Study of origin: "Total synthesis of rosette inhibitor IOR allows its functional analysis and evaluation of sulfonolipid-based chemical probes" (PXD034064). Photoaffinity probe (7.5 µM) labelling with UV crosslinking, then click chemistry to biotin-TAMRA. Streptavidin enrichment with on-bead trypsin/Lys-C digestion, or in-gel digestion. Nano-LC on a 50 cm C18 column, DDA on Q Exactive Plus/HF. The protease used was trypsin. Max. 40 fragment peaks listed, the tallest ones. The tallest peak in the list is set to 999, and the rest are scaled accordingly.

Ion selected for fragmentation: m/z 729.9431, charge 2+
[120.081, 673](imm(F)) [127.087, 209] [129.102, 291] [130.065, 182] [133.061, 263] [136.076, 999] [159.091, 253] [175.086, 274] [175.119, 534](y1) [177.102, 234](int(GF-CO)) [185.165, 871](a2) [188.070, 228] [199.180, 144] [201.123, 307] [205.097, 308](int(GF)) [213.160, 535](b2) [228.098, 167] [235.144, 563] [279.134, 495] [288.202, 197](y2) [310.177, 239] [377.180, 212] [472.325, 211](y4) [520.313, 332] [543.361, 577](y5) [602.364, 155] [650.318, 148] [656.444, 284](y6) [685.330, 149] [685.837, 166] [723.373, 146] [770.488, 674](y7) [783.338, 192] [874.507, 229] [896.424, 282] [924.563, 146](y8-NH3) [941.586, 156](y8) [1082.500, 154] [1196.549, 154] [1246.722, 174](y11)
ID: VLTGFK(carb)NIAAIIR - 90%
Mods: carbamylation on K6; Formula: C67H115N19O17; Share of listed intensity explained: 45%; Backbone bonds with an ion: 8 of 12; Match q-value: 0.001; Protein: Phosphoglucomutase (GCM10007049_03860, A0A918PNJ3); Location: 375-387; Organism: Echinicola pacifica; Measured neutral mass: 1457.872 Da